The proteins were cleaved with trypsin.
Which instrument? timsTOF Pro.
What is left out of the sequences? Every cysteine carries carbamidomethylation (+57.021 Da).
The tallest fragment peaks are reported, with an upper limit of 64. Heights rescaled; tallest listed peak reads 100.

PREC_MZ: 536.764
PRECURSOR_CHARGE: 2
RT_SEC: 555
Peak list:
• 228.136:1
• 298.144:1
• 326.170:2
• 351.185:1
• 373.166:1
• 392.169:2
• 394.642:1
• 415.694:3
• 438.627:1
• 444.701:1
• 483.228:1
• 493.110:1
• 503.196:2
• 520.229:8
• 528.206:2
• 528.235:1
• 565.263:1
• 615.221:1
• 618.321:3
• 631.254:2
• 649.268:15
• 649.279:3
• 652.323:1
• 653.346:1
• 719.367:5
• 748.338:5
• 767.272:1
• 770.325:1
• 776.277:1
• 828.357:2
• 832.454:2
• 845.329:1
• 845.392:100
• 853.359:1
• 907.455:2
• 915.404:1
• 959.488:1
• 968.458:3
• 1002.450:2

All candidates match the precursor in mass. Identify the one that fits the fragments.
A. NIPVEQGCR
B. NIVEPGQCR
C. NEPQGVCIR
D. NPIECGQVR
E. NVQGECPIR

A, sequence NIPVEQGCR.

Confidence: 99%
Fragment assignments:
y3 +GCR 392.169
y4 +Q 520.229
y5 +E 649.268
y6 +V 748.338
y7 +P 845.392
b2 +NI 228.136
y4-NH3 503.196
y5-H2O 631.254
y7-NH3 828.357
PVE internal 326.170